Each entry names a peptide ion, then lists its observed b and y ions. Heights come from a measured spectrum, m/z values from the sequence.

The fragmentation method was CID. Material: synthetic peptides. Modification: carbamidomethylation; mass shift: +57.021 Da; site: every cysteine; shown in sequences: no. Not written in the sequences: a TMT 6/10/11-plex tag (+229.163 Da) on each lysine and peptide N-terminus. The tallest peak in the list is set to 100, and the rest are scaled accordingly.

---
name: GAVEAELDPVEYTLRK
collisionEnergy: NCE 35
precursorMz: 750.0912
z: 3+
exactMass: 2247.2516
ions:
- [617.871, 100, "y8++"]
- [1014.531, 47, "b8"]
- [731.927, 12, "y10++"]
- [376.276, 8, "y1"]
- [455.290, 7, "y5++"]
- [586.340, 7, "b4"]
- [786.419, 6, "b6"]
- [946.022, 6, "y14++"]
- [657.377, 5, "b5"]
- [831.967, 5, "y12++"]
- [899.504, 4, "b7"]
- [457.297, 3, "b3"]
- [896.488, 3, "y13++"]
- [909.572, 3, "y5"]
- [936.999, 3, "b15++"]
- [358.229, 2, "b2"]
- [675.385, 2, "y9++"]
- [981.541, 2, "y15++"]
- [1038.615, 2, "y6"]
- [1234.736, 2, "y8"]
- [1339.694, 2, "b11"]
- [373.758, 1, "y4++"]
- [519.811, 1, "y6++"]
- [532.377, 1, "y2"]
- [569.345, 1, "y7++"]
- [645.461, 1, "y3"]

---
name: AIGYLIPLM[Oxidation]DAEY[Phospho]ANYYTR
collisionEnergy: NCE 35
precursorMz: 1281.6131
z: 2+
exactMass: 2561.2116
ions:
- [860.544, 100, "b6"]
- [1702.682, 73, "y13"]
- [747.460, 63, "b5"]
- [1230.483, 48, "y9"]
- [634.376, 29, "b4"]
- [1070.681, 25, "b8"]
- [471.313, 13, "b3"]
- [1332.744, 13, "b10"]
- [1217.717, 10, "b9"]
- [1030.403, 9, "y7"]
- [1605.629, 9, "y12"]
- [1345.510, 8, "y10"]
- [414.291, 6, "b2"]
- [1532.823, 6, "b12"]
- [1815.766, 6, "y14"]
- [787.373, 5, "y6"]
- [1492.545, 5, "y11"]
- [602.293, 4, "y4"]
- [1928.850, 4, "y15"]
- [1074.971, 3, "y17++"]
- [1131.513, 3, "y18++"]
- [1159.446, 3, "y8"]
- [1403.781, 3, "b11"]
- [1775.853, 3, "b13"]
- [439.230, 2, "y3"]
- [615.745, 2, "y9++"]
- [716.336, 2, "y5"]
- [746.776, 2, "y11++"]
- [851.845, 2, "y13++"]
- [1046.460, 2, "y16++"]
- [1846.890, 2, "b14"]
- [673.258, 1, "y10++"]
- [803.318, 1, "y12++"]
- [908.387, 1, "y14++"]
- [957.597, 1, "b7"]
- [964.929, 1, "y15++"]
- [1960.933, 1, "b15"]

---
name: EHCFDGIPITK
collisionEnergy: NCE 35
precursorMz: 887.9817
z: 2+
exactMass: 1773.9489
ions:
- [687.460, 100, "y4"]
- [918.398, 73, "b5"]
- [857.566, 63, "y6"]
- [1088.503, 53, "b7"]
- [975.419, 19, "b6"]
- [477.323, 17, "y2"]
- [376.276, 10, "y1"]
- [359.213, 8, "b1"]
- [1119.661, 8, "y8"]
- [496.272, 7, "b2"]
- [656.302, 7, "b3"]
- [972.593, 7, "y7"]
- [1298.640, 7, "b9"]
- [803.371, 6, "b4"]
- [1279.692, 6, "y9"]
- [1416.751, 6, "y10"]
- [708.879, 5, "y10++"]
- [800.544, 4, "y5"]
- [560.334, 2, "y8++"]
- [590.407, 2, "y3"]
- [1399.688, 2, "b10"]
- [459.702, 1, "b5++"]
- [1185.556, 1, "b8"]

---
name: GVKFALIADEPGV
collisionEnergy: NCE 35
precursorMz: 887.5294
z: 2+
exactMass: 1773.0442
ions:
- [751.953, 100, "b10++"]
- [687.431, 76, "b9++"]
- [629.918, 13, "b8++"]
- [594.399, 12, "b7++"]
- [537.857, 10, "b6++"]
- [828.990, 10, "b12++"]
- [1502.898, 10, "b10"]
- [1187.792, 7, "b7"]
- [800.479, 6, "b11++"]
- [1373.856, 6, "b9"]
- [1074.708, 5, "b6"]
- [272.160, 3, "y3"]
- [1258.829, 3, "b8"]
- [743.518, 2, "b3"]
- [744.437, 2, "y12++"]
- [961.624, 2, "b5"]
- [587.267, 1, "y6"]
- [700.351, 1, "y7"]

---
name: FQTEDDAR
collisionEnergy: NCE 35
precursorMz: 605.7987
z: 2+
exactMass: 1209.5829
ions:
- [965.441, 100, "b6"]
- [246.156, 51, "y2"]
- [850.414, 20, "b5"]
- [361.183, 11, "y3"]
- [735.387, 6, "b4"]
- [1036.479, 5, "b7"]
- [377.239, 3, "b1"]
- [476.210, 3, "y4"]
- [505.297, 3, "b2"]
- [175.119, 2, "y1"]
- [834.359, 2, "y7"]
- [706.300, 1, "y6"]

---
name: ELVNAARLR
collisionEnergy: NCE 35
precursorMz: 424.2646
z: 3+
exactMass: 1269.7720
ions:
- [472.297, 100, "b2"]
- [548.837, 100, "b8++"]
- [456.791, 78, "y8++"]
- [492.295, 78, "b7++"]
- [175.119, 69, "y1"]
- [571.365, 65, "b3"]
- [359.213, 37, "b1"]
- [400.248, 35, "y7++"]
- [288.203, 33, "y2"]
- [685.408, 33, "b4"]
- [515.341, 31, "y4"]
- [350.714, 20, "y6++"]
- [586.378, 15, "y5"]
- [444.304, 13, "y3"]
- [293.693, 11, "y5++"]
- [258.174, 7, "y4++"]
- [756.445, 6, "b5"]
- [827.482, 6, "b6"]
- [222.656, 4, "y3++"]
- [700.421, 4, "y6"]